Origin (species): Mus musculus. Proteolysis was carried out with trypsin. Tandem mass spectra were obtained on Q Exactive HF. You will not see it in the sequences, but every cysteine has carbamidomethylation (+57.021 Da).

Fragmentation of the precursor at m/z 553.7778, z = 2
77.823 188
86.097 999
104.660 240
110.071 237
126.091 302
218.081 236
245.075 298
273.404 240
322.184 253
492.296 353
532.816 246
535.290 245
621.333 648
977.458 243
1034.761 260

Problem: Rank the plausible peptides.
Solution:
  EDLQEK(+42.01)FR, probability 99%

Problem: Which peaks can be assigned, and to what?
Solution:
immonium L/I: 86.097
immonium K(ac)-NH3: 126.091
b2: 245.075
y2: 322.184
y3: 492.296
y4: 621.333

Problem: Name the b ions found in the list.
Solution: b2.

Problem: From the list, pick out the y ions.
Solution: y2, y3 and y4.

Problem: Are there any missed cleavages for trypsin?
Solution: The peptide contains none.

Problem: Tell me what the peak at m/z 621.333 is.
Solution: For m/z 621.333, the assignment is y4: the last 4 residues (EKFR), charge 1+.